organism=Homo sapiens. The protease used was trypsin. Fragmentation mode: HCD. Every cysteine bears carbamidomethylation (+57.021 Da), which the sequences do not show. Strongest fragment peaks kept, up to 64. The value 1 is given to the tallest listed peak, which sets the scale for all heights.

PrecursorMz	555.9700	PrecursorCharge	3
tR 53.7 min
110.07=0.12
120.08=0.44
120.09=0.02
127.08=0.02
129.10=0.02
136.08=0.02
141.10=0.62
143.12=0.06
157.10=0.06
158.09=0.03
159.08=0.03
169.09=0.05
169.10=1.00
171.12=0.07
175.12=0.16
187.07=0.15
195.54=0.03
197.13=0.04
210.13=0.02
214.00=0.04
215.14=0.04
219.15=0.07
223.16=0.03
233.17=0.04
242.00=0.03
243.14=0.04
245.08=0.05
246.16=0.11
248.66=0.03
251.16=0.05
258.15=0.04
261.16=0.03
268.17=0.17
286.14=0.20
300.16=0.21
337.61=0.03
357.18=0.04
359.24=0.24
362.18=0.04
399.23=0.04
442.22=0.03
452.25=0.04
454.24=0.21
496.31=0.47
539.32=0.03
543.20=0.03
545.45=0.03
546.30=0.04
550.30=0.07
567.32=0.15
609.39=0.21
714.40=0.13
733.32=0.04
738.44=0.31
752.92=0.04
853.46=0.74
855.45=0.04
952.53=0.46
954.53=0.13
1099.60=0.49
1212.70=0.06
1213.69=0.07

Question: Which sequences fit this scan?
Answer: PAVGEIFVDELHLAR - 0.90

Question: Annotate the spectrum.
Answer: 175.12 (y1), 246.16 (y2), 359.24 (y3), 496.31 (y4), 248.66 (y4^2), 609.39 (y5), 738.44 (y6), 853.46 (y7), 952.53 (y8), 1099.60 (y9), 550.30 (y9^2), 1212.70 (y10), 169.10 (b2), 268.17 (b3), 454.24 (b5), 567.32 (b6), 714.40 (b7), 158.09 (y1-NH3), 141.10 (a2), 539.32 (a6), 129.10 (int. VG-CO), 143.12 (int. AV-CO), 157.10 (int. VG), 159.08 (int. GE-CO), 171.12 (int. AV), 187.07 (int. GE), 215.14 (int. EI-CO), 223.16 (int. LH-CO), 233.17 (int. IF-CO), 243.14 (int. EI), 245.08 (int. DE), 251.16 (int. LH), 261.16 (int. IF), 286.14 (int. VGE), 300.16 (int. GEI), 357.18 (int. AVGE), 399.23 (int. VGEI), 110.07 (Imm-H), 120.08 (Imm-F)

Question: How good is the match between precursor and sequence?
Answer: From the calculated m/z, 555.9701, an error of -0.3 ppm follows.

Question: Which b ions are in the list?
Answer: b2, b3, b5, b6 and b7.

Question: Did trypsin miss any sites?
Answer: None present.